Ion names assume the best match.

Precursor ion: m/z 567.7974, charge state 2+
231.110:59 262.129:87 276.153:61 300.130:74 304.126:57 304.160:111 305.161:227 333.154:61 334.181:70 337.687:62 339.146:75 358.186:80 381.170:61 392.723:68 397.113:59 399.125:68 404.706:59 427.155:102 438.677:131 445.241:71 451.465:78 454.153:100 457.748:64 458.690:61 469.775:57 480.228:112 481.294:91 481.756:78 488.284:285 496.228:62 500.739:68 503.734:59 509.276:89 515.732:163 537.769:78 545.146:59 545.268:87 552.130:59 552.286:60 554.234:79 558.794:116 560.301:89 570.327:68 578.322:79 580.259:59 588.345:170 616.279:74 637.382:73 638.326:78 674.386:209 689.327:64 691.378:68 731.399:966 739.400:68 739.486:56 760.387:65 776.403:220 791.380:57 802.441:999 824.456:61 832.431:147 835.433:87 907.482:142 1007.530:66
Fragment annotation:
m/z 304.160: y2
m/z 488.284: y4
m/z 674.386: y6
m/z 337.687: y6^2
m/z 731.399: y7
m/z 802.441: y8
m/z 333.154: b4
m/z 760.387: b9
m/z 570.327: y5-NH3
m/z 392.723: y8-H2O^2
m/z 305.161: a4
m/z 558.794: precursor-H2O^2
Candidate sequences:
#1 GAGFAGSVLAER (0.99)
PTMs: none; Precursor error: -2.4 ppm; Backbone bonds with an ion: 6 of 11; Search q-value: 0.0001; Protein: UDP-galactopyranose mutase (CCNA_00465, A0A0H3C4Q9); Species: Caulobacter vibrioides

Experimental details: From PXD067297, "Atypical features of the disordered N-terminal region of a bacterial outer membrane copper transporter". In terms of species, the sample is from Caulobacter vibrioides NA1000. Protease for the digest: trypsin. The data come from timsTOF Pro.